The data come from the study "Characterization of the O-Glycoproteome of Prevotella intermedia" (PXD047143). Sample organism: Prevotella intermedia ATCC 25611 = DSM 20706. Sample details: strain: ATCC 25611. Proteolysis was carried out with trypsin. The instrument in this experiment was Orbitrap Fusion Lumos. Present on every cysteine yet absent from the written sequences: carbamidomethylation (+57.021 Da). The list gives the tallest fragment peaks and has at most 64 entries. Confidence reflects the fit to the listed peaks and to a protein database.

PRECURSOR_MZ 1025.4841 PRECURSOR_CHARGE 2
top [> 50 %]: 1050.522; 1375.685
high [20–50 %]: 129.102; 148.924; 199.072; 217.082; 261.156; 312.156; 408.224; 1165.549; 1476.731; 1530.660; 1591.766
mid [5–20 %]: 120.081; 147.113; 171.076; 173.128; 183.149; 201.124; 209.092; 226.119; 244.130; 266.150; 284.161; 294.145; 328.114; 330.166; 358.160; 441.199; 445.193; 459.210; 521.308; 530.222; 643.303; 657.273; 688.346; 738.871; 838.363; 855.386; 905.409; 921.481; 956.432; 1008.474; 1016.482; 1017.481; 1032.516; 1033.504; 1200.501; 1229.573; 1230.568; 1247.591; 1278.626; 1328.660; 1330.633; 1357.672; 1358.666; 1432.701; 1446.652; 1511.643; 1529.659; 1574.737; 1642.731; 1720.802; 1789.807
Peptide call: ESIEDTPIDEREDIFNK
Estimated confidence: 0.99
Modified residues: none | Calculated monoisotopic mass: 2048.9538 Da | Intensity explained: 74% | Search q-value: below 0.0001 | Protein: Protein translocase subunit SecA (secA, A0A0T7APW0) | Protein positions: 71-87 | Observed mass: 2048.954 Da
Matched peaks:
ion	m/z
Imm-F	120.081
y1-18	129.102
y1	147.113
int(SI-28)	173.128
b2-18	199.072
int(SI)	201.124
b2	217.082
y2-17	244.130
y2	261.156
b3-18	312.156
b3	330.166
int(IED)	358.160
y3	408.224
b4-18	441.199
int(SIED)	445.193
b4	459.210
y4	521.308
int(DERE)	530.222
b11^2	643.303
b6-18	657.273
y11^2	688.346
y12^2	738.871
y7	921.481
prec-18^2	1016.482
y8-18	1032.516
y8-17	1033.504
y8	1050.522
y9	1165.549
y10	1278.626
y11-18	1357.672
y11-17	1358.666
y11	1375.685
y12	1476.731
b13-18	1511.643
b13	1529.659
b13 iso1	1530.660
y13-17	1574.737
y13	1591.766
b14	1642.731
y14	1720.802
b15	1789.807